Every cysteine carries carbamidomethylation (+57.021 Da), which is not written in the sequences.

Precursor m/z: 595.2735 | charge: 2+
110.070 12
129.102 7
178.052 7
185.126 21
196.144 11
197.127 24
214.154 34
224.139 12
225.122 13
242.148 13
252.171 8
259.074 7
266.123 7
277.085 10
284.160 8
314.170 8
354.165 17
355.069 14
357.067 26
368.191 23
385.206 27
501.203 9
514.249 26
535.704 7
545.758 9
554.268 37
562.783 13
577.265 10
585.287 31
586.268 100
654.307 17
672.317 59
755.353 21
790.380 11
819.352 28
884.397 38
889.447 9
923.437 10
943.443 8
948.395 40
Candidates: {"QLEM(+15.99)SAEAER(+10.01)": 0.99}
Mods: oxidation on M4 and a heavy SILAC label on R10; Formula: C40[13C]6H78N10[15N]4O20S; Calculated mass: 1188.5320 Da; Explained intensity: 67%; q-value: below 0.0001; Species: Homo sapiens; Precursor neutral mass: 1188.532 Da
Peaks accounted for:
185.126 y1
214.154 a2
224.139 b2-H2O
225.122 b2-NH3
242.148 b2
259.074 internal EM(+15.99)-H2O
277.085 internal EM(+15.99)
314.170 y2
354.165 b3-NH3
385.206 y3
501.203 b4-NH3
514.249 y4
585.287 y5
586.268 parent-H2O^2
654.307 y6-H2O
672.317 y6
755.353 y7-CH4SO
819.352 y7
884.397 y8-CH4SO
948.395 y8

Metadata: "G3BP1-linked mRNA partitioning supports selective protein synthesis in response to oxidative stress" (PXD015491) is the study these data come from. Species of origin: Homo sapiens. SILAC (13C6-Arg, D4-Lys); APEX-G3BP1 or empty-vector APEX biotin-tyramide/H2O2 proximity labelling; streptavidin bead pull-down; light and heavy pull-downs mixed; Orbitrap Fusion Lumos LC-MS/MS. Experimental condition: strain: PC-3; material: cells; extract: streptavidin pull-down of APEX-biotinylated proteins; silac mix: light empty-vector APEX control and heavy APEX-G3BP1. Peptides were produced with trypsin as the protease. Instrument used: Orbitrap Fusion Lumos. Fragmentation used: HCD.